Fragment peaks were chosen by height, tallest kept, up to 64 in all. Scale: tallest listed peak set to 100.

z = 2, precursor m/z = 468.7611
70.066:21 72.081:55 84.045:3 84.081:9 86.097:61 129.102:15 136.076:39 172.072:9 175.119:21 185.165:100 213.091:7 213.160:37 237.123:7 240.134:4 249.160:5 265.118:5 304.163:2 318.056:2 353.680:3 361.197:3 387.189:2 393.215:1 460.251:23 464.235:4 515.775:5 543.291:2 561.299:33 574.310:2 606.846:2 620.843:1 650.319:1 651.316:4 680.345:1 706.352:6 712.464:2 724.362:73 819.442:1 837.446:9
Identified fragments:
175.12: y1 +R
304.16: y2 +E
460.25: y4 +GV
561.30: y5 +T
724.36: y6 +Y
837.45: y7 +L
213.16: b2 +VL
543.29: y5-18
706.35: y6-18
353.68: y6-18^2
819.44: y7-18
185.17: a2
237.12: int(YT-28)
265.12: int(YT)
387.19: int(TGVE)
72.08: imm. V
84.05: imm. E-18
86.10: imm. L/I
136.08: imm. Y
Assignment: VLYTGVER, 0.99
Elemental formula: C42H69N11O13
Error: +0.0 ppm
Explained intensity: 83%
Protein: Microprocessor complex subunit DGCR8 (Dgcr8, Q9EQM6)
Taxon: Mus musculus
Neutral mass: 935.508 Da

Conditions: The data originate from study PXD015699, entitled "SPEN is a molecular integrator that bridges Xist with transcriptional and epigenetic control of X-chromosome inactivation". The sample was obtained from Mus musculus. Experimental condition: material: nuclear extract; extract: GFP-trap immunoprecipitate. Proteolytic enzyme: trypsin. Instrument and fragmentation method: Q Exactive HF-X, HCD.